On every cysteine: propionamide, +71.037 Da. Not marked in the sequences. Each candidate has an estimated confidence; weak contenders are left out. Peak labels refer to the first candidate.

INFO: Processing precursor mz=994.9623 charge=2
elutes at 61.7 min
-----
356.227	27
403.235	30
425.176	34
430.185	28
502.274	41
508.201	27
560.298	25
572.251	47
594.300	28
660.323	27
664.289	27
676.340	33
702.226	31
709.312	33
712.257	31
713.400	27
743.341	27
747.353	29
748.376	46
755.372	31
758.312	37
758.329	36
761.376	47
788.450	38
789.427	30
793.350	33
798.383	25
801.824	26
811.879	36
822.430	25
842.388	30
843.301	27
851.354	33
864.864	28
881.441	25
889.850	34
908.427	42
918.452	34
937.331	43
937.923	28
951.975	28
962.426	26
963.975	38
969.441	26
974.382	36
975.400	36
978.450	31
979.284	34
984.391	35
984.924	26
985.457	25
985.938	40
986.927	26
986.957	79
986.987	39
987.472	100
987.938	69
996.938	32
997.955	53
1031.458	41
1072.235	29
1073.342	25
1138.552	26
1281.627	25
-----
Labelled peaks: b4 (425.18) | b5 (572.25) | b6 (758.33) | y14-NH3^2 (842.39) | y15^2 (908.43) | b8 (974.38) | precursor-H2O^2 (985.46) | precursor-NH3^2 (985.94)
ID: TADHFWTDPSADELVQR at M+1 (0.25)

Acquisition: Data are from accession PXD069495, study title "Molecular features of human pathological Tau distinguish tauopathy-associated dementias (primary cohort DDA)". The sample was prepared from Homo sapiens. Recorded for this sample: material: cerebral cortex; clinical group: chronic traumatic encephalopathy; extract: sarkosyl-insoluble fraction. The proteins had been digested by trypsin. The experiment used timsTOF Pro as its mass spectrometer.